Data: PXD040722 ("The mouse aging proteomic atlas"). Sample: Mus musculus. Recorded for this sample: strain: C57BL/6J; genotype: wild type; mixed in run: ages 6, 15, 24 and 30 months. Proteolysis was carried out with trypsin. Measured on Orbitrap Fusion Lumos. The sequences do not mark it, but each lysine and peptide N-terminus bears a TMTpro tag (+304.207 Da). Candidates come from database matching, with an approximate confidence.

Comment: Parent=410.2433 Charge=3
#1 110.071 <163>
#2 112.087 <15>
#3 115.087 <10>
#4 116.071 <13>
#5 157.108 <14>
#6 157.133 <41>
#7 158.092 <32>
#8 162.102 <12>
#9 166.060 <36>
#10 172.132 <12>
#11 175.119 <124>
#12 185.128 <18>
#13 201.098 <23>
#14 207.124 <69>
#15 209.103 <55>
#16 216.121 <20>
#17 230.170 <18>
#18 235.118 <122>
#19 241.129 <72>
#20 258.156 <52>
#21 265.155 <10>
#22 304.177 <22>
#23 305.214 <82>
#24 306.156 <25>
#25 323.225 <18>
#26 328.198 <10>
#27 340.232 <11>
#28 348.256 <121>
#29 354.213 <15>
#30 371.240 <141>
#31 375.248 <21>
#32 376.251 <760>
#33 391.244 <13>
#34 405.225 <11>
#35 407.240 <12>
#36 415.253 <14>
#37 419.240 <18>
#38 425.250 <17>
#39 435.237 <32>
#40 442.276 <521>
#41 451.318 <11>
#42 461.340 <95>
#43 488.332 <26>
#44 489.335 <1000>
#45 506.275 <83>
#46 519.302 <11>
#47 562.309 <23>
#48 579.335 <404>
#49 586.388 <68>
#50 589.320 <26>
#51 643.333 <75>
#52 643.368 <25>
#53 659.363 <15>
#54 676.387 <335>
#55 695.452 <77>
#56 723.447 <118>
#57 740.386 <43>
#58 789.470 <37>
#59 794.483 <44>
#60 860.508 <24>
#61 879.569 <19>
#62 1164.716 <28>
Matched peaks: 175.119 y1, 435.237 y3, 506.275 y4, 643.333 y5, 740.386 y6, 376.251 b1, 489.335 b2, 586.388 b3, 723.447 b4, 794.483 b5, 157.108 y1-H2O, 158.092 y1-NH3, 258.156 y2-CH4SO, 371.240 y3-CH4SO, 442.276 y4-CH4SO, 579.335 y5-CH4SO, 676.387 y6-CH4SO, 789.470 y7-CH4SO, 348.256 a1, 461.340 a2, 695.452 a4, 157.133 int AI-CO, 185.128 int AI, 207.124 int PH-CO, 209.103 int HA, 235.118 int PH, 306.156 int PHA, 419.240 int LPHA, 110.071 immonium H, 112.087 immonium R-NH3, 305.214 whole tag
Candidate: ALPHAIM[+15.9949]R
Estimated confidence: 99%
Formula: C48[13C]7H94N14[15N]2O13S | Calculated mass: 1227.7083 Da | Mass error: -0.1 ppm | Measured neutral mass: 1227.708 Da | Residues the ladder does not order: I6-M7